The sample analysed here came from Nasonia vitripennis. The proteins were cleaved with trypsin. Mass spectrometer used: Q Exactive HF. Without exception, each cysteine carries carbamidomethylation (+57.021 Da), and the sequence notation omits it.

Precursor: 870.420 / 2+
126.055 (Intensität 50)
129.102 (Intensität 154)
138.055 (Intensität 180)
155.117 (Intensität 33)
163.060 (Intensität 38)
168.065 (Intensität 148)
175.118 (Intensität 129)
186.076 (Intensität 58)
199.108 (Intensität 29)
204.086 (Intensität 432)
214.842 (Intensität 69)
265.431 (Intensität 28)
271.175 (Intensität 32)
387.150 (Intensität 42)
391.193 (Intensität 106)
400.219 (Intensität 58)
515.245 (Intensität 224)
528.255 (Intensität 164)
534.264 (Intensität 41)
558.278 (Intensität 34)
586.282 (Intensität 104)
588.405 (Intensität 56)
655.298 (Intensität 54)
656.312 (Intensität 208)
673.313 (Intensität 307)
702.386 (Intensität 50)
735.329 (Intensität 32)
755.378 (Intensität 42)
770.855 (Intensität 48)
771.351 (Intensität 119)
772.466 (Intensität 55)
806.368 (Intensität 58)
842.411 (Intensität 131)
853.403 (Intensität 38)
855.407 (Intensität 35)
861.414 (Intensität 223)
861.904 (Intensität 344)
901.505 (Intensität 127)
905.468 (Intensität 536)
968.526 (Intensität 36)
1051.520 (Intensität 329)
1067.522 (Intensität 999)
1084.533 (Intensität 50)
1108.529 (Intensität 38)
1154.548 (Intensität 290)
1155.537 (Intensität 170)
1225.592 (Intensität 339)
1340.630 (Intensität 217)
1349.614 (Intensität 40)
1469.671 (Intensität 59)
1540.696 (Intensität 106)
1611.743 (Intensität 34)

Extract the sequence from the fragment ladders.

Charge 2+ and m/z 870.420 put the neutral mass of the precursor at 1738.825 Da.

y ions: C-terminus first, starting mass water plus a proton (19.018):
y1 175.118: +156.100 = R
y3 391.193: +216.075 = maybe D + T, or E + S; order not shown
y4 528.255: +137.062 = H
y5 656.312: +128.057 = Q
y6 755.378: +99.066 = V
y7 842.411: +87.033 = S
y9 1067.522: +225.111 = maybe P + Q; order not shown
y10 1154.548: +87.026 = S
y11 1225.592: +71.044 = A
y12 1340.630: +115.038 = D
y13 1469.671: +129.041 = E
y14 1540.696: +71.025 = A
y15 1611.743: +71.047 = A
What is left from the last y ion to MH+: 128.09 = K

b ladder from the N-terminus, baseline proton = 1.007:
b(n) 271.175: +270.168 = a gap, left open
b(n) 400.219: +129.044 = E
b(n) 515.245: +115.026 = D
b(n) 586.282: +71.037 = A
b(n) 673.313: +87.031 = S
b(n) 1084.533: +411.220 = a gap, left open

Partial sequence: KAAEDAS<225.111>SVQH<216.075>R.

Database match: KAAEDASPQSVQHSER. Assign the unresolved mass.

Gap 225.111 -> PQ (225.111)
Gap 216.075 -> SE (216.075)
Calculated mass 1738.823 Da; observed 1738.825 Da.

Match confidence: near certain
Assigned peaks:
  1067.522 y9
  861.904 precursor-NH3++
  1225.592 y11
  673.313 b7
  1154.548 y10
  515.245 b5
  861.414 precursor-H2O++
  1340.630 y12
  656.312 y5
  528.255 y4
  842.411 y7
  175.118 y1
  391.193 y3
  1540.696 y14
  586.282 b6
  1469.671 y13
  400.219 b4
  806.368 y15++
  655.298 b7-H2O
  1084.533 b11
  770.855 y14++
  755.378 y6
  387.150 internal AAED
  534.264 y9++
  1611.743 y15
  735.329 y13++
  271.175 b3